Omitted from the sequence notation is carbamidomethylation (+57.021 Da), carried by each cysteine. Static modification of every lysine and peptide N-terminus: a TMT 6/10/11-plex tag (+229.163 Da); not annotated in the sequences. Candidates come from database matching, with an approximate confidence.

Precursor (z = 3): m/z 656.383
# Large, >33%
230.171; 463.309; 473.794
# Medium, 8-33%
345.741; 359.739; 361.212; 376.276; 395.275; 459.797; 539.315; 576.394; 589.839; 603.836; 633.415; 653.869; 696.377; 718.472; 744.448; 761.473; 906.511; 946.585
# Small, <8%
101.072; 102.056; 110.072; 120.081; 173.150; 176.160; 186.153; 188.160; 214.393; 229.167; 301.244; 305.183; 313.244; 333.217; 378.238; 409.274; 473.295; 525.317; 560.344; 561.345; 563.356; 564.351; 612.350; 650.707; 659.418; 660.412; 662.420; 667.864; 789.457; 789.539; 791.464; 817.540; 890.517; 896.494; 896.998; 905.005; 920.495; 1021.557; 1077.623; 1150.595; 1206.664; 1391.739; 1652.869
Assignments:
y(1) +K	376.276
y(2) +S	463.309
y(3) +L	576.394
y(4) +G	633.415
y(5) +Q	761.473
y(6) +E	890.517
y(7) +M	1021.557
y(8) +E	1150.595
b(1) +M	361.212
b(2) +K	718.472
b(2)++	359.739
b(3) +V	817.540
b(3)++	409.274
b(4) +E	946.585
b(4)++	473.794
b(5) +M	1077.623
b(5)++	539.315
b(6) +E	1206.664
b(6)++	603.836
b(7)++ +Q	667.864
b(8) +G	1391.739
b(8)++	696.377
y(5)-NH3	744.448
a(1)	333.217
a(3)	789.539
parent-NH3+++	650.707
Imm-Q	101.072
Imm-E	102.056
tag ion	230.171
Peptide call: MKVEMEQGLSK
P(correct): 99%
Next best: none
PTMs: only the fixed ones | Molecular formula: C77[13C]12H154N17[15N]3O24S2 | Calculated mass: 1966.1200 Da | Cleavages seen: 10 of 10 | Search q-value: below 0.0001 | Protein's organism: Mus musculus

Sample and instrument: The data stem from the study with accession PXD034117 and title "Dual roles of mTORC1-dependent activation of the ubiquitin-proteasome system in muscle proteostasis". organism=Mus musculus. Conditions of this sample: material: skeletal muscle. Protease used: trypsin. These spectra were measured on Q Exactive HF.